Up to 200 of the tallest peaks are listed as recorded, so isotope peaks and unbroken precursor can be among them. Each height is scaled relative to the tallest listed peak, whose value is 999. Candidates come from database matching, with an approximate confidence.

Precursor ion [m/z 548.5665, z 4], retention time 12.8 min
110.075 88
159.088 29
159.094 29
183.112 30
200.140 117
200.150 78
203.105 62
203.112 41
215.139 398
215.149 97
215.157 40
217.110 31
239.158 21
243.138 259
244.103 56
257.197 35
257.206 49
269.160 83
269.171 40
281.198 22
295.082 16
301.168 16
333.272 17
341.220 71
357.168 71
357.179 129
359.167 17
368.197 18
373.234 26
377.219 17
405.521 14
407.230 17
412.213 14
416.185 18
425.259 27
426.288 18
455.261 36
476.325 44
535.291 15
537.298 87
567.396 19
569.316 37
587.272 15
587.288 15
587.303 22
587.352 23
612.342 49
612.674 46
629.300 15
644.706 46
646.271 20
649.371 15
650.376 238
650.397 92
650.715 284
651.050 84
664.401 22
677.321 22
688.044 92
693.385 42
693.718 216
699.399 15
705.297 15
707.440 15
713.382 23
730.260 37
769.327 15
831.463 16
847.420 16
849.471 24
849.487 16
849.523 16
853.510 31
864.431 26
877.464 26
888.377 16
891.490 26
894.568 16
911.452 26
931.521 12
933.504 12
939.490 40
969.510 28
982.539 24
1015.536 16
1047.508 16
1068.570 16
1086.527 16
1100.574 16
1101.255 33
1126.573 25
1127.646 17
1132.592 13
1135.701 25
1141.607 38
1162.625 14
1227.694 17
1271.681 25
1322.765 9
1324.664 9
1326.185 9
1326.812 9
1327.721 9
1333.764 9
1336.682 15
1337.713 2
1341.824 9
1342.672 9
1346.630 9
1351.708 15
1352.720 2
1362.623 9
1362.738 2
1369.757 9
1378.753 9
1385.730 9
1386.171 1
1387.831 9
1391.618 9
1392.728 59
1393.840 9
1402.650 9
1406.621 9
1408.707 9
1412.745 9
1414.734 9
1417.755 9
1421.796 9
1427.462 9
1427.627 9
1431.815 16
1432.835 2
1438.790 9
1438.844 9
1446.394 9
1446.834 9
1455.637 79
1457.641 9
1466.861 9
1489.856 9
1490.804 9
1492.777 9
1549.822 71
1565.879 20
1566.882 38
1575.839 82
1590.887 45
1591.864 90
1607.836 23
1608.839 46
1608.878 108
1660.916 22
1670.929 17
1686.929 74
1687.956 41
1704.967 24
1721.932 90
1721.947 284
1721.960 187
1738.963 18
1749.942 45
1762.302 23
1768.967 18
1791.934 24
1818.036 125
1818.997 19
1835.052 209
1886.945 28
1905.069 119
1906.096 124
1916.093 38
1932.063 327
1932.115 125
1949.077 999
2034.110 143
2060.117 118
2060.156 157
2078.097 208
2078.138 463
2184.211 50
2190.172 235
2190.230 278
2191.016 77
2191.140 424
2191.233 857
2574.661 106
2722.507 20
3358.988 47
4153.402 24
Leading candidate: LENLLTWQARQRTRRHL, 0.99
Modifications: none | Formula: C95H159N35O25 | Calculated mass: 2190.2246 Da | Precursor error: +5.6 ppm | Backbone bonds with an ion: 8 of 16 | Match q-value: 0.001 | Neutral mass: 2190.237 Da | Stretches of unproven order: T6-R14
What each peak is: 159.094 [immonium W]; 215.139 [a2]; 243.138 [b2]; 269.160 [y2]; 357.179 [b3]; 425.259 [y3]; 650.376 [y15³⁺]; 650.715 [y15³⁺ iso1]; 651.050 [y15³⁺ iso2]; 664.401 [y5-H2O]; 693.385 [y16³⁺]; 1336.682 [b11-NH3]; 1489.856 [y11-H2O]; 1490.804 [y11-NH3]; 1492.777 [b12-NH3]; 1590.887 [y12-H2O]; 1591.864 [y12-NH3]; 1608.878 [y12]; 1704.967 [y13-NH3]; 1721.960 [y13]; 1749.942 [b14-NH3]; 1818.036 [y14-NH3]; 1835.052 [y14]; 1905.069 [b15-H2O]; 1932.063 [y15-NH3]; 1949.077 [y15]; 2060.156 [b16]; 2078.138 [y16]; 2191.233 [prec]

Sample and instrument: The sample is from Homo sapiens. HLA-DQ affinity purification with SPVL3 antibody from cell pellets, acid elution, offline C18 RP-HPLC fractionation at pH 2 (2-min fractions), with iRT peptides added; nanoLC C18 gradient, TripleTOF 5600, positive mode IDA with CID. Experimental condition: run type: fraction series; strain: IHW09084; material: HLA-homozygous B lymphoblastoid cells; medium: RPMI with 15% fetal bovine serum and sodium pyruvate; extract: HLA-DQ-bound peptides (SPVL3 antibody affinity eluate); fraction: RP-HPLC fraction 21. The peptides went into the measurement without being digested by a protease. Measured on TripleTOF 5600.